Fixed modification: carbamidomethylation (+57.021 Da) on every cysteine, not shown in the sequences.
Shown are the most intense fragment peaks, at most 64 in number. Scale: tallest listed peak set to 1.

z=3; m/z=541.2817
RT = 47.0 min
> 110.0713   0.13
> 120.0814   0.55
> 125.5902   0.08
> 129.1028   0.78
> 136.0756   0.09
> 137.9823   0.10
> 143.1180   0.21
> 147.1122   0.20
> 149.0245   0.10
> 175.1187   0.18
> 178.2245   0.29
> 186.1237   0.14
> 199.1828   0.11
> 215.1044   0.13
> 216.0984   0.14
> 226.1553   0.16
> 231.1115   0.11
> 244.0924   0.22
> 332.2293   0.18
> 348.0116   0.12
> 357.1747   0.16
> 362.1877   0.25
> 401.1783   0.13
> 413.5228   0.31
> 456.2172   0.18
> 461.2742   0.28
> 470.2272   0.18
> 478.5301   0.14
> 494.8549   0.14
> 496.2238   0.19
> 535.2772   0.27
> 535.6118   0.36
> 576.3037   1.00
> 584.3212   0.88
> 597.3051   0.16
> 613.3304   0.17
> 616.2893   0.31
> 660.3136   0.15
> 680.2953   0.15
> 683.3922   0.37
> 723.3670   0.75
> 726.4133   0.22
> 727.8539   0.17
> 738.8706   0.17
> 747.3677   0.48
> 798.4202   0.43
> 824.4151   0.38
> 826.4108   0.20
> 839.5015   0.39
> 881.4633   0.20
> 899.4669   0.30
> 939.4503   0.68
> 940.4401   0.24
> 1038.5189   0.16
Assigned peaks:
147.1122 → y(1)
332.2293 → y(3)
461.2742 → y(4)
576.3037 → y(5)
723.3670 → y(6)
362.1877 → y(6)^2+
824.4151 → y(7)
939.4503 → y(8)
470.2272 → y(8)^2+
1038.5189 → y(9)
747.3677 → y(13)^2+
226.1553 → b(2)
584.3212 → b(5)
683.3922 → b(6)
798.4202 → b(7)
899.4669 → b(8)
129.1028 → y(1)-H2O
881.4633 → b(8)-H2O
535.2772 → prec-H2O^3+
535.6118 → prec-NH3^3+
186.1237 → internal GK
215.1044 → internal VD
120.0814 → immonium F
Putative peptide: KPWTAVDTFDEGKK (prob. 99%)
Elemental formula: C74H112N18O23
Precursor error: +5.2 ppm
Intensity explained: 63%
Bond coverage: 10 of 13
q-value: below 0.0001
Order not fixed by the main ion series: W3-A5, G12-K13

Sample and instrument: Enzyme used for proteolysis: trypsin. Setup: Orbitrap Fusion Lumos, HCD.